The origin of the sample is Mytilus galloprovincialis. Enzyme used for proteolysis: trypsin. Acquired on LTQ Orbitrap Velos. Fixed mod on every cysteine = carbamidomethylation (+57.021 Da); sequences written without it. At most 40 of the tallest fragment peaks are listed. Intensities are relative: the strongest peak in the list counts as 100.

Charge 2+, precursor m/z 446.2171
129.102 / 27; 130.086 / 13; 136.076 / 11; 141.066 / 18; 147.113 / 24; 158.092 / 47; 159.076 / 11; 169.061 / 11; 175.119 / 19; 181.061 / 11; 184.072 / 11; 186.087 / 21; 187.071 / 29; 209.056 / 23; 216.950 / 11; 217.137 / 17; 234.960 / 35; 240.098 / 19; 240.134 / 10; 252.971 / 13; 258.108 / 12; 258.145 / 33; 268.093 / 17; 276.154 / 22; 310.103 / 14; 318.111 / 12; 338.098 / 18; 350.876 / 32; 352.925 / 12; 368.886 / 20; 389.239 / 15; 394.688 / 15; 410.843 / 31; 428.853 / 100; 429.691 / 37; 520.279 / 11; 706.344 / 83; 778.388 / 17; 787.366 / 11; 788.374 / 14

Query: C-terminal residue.
Lysine, written K.

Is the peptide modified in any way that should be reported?
No, nothing to report.

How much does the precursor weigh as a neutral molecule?
890.420 Da, where the mass equals 2 times (m/z − 1.00728).

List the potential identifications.
NAGEMIEK, 99%

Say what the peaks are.
706.344 is y6, 158.092 is a2, 258.145 is y2-18, 129.102 is y1-18, 147.113 is y1, 276.154 is y2, 186.087 is b2, 240.098 is internal AGE-18, 389.239 is y3, 130.086 is y1-17, 318.111 is internal GEM, 258.108 is internal AGE, 169.061 is b2-17, 520.279 is y4

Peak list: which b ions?
b2.